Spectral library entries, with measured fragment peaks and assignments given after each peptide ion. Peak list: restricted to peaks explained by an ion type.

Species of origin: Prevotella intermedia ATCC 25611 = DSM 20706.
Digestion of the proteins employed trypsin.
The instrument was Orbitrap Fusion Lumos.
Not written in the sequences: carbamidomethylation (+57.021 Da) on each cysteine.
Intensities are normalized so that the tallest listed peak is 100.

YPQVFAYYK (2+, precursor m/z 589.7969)
84.080[7.6] imm. K-NH3
101.071[11.9] imm. Q
120.080[14.1] imm. F
129.102[28.6] y1-H2O
130.086[16.2] y1-NH3
136.075[100.0] imm. Y
147.112[31.6] y1
198.123[8.8] int. PQ-CO
200.139[6.9] int. QV-CO
226.118[51.1] int. PQ
228.134[5.2] int. QV
233.128[22.8] a2
247.144[5.3] int. VF
261.123[13.0] b2
292.165[5.8] y2-H2O
310.176[34.2] y2
318.181[8.1] int. VFA
325.187[23.4] int. PQV
382.175[8.3] int. FAY
389.181[7.7] b3
446.240[5.5] int. QVFA
460.255[3.6] a4
472.254[5.8] int. PQVF
473.239[19.6] y3
481.243[4.0] int. VFAY
488.250[5.9] b4
499.752[22.8] y8-NH3^2
508.265[77.1] y8^2
543.292[8.6] int. PQVFA
544.277[19.3] y4
545.237[2.9] int. FAYY
678.360[4.7] a6
689.328[3.1] b6-NH3
691.344[46.4] y5
706.354[17.3] b6
790.412[56.7] y6
841.425[3.1] a7
869.416[4.0] b7
901.446[21.3] y7-NH3
918.469[36.1] y7
1015.521[16.3] y8
Match probability: 99%

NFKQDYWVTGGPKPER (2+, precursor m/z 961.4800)
120.080[24.7] imm. F
136.075[27.2] imm. Y
175.119[22.0] y1
234.124[80.2] a2
262.119[18.6] b2
286.155[23.3] int. WV
373.186[22.5] b3-NH3
401.214[44.3] y3
407.154[17.6] int. QDY
626.364[21.3] y5
633.298[25.1] b5
740.406[59.6] y7
830.924[35.5] y14^2
841.452[99.2] y8
940.521[92.2] y9
952.960[29.7] parent-NH3^2
1126.599[81.5] y10
1289.663[72.1] y11
1404.693[100.0] y12
1515.730[28.6] y13-NH3
1532.748[99.3] y13
Match probability: 99%

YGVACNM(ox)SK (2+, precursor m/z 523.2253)
84.080[17.9] imm. K-NH3
129.102[46.8] y1-H2O
130.086[13.8] y1-NH3
136.075[100.0] imm. Y
147.113[16.2] y1
157.096[10.4] int. GV
221.092[62.5] b2
320.160[17.9] b3
591.255[11.5] y5-CH4SO
655.252[17.5] y5
662.293[39.0] y6-CH4SO
726.292[47.7] y6
818.383[19.8] y8-CH4SO
882.377[31.8] y8
Match probability: 99%